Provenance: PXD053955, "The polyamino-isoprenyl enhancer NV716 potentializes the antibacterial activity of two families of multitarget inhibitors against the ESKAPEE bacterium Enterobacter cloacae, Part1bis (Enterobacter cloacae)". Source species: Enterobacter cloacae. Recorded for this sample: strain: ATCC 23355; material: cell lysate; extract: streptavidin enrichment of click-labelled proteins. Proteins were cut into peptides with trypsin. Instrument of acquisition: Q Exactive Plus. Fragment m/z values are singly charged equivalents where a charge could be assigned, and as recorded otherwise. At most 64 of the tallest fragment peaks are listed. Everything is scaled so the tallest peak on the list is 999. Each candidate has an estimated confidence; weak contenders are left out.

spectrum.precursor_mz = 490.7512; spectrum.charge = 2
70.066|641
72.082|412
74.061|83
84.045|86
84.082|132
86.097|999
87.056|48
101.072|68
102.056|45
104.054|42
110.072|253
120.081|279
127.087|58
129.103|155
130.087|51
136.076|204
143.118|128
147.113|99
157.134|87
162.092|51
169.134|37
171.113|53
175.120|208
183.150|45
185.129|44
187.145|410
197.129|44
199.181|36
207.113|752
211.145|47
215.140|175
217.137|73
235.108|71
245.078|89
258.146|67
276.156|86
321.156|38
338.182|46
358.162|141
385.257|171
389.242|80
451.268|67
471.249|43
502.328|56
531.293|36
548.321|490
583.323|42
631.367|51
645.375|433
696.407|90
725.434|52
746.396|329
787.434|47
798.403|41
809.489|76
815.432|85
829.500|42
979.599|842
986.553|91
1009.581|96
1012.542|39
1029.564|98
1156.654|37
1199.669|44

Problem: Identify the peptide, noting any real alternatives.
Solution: SFDELLEK
Probability: 99%

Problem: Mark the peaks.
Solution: 84.045 = immonium E-H2O | 84.082 = immonium K-NH3 | 86.097 = immonium L/I | 102.056 = immonium E | 120.081 = immonium F | 129.103 = y1-H2O | 130.087 = y1-NH3 | 147.113 = y1 | 207.113 = a2 | 235.108 = b2 | 258.146 = y2-H2O | 276.156 = y2 | 358.162 = int. DEL | 389.242 = y3 | 471.249 = int. DELL | 502.328 = y4 | 631.367 = y5 | 746.396 = y6

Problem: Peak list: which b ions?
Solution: b2.